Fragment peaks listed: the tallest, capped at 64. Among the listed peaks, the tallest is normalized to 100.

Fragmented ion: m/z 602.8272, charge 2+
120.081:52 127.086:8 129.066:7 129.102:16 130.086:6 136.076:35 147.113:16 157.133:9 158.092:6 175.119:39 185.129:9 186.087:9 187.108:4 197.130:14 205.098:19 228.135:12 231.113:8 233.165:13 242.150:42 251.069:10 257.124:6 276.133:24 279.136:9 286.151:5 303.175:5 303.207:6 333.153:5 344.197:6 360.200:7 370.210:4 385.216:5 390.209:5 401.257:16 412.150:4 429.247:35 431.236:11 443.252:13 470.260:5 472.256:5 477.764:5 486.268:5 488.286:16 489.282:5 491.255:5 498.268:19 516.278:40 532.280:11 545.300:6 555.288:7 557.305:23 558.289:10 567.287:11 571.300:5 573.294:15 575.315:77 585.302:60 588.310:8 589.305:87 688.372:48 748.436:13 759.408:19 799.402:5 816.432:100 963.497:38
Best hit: GALFGAVGTAGQR (prob. 99%)
Modifications: none
Molecular formula: C52H85N17O16
Monoisotopic mass: 1203.6360 Da
Precursor error: +3.2 ppm
Bond coverage: 11 of 12
Neutral mass: 1203.640 Da
Residues the ladder does not order: G1-A2
Peak identities:
120.081 52 Imm-F
127.086 8 ?
129.066 7 b(2)
129.102 16 ?
130.086 6 ?
136.076 35 ?
147.113 16 ?
157.133 9 internal-AL-CO
158.092 6 y(1)-NH3
175.119 39 y(1)
185.129 9 internal-AL
186.087 9 internal-GQ
187.108 4 ?
197.130 14 ?
205.098 19 internal-FG
228.135 12 internal-GAV
231.113 8 ?
233.165 13 ?
242.150 42 b(3)
251.069 10 ?
257.124 6 internal-AGQ
276.133 24 internal-FGA
279.136 9 ?
286.151 5 y(2)-NH3
303.175 5 y(2)
303.207 6 ?
333.153 5 ?
344.197 6 ?
360.200 7 y(3)
370.210 4 ?
385.216 5 ?
390.209 5 ?
401.257 16 ?
412.150 4 ?
429.247 35 ?
431.236 11 y(4)
443.252 13 ?
470.260 5 ?
472.256 5 ?
477.764 5 ?
486.268 5 ?
488.286 16 ?
489.282 5 ?
491.255 5 ?
498.268 19 ?
516.278 40 ?
532.280 11 y(5)
545.300 6 ?
555.288 7 ?
557.305 23 ?
558.289 10 ?
567.287 11 ?
571.300 5 y(6)-H2O
573.294 15 ?
575.315 77 ?
585.302 60 ?
588.310 8 ?
589.305 87 y(6)
688.372 48 y(7)
748.436 13 ?
759.408 19 y(8)
799.402 5 y(9)-NH3
816.432 100 y(9)
963.497 38 y(10)

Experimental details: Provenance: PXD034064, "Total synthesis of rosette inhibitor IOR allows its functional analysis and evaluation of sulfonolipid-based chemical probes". The protein sample was treated with trypsin for digestion.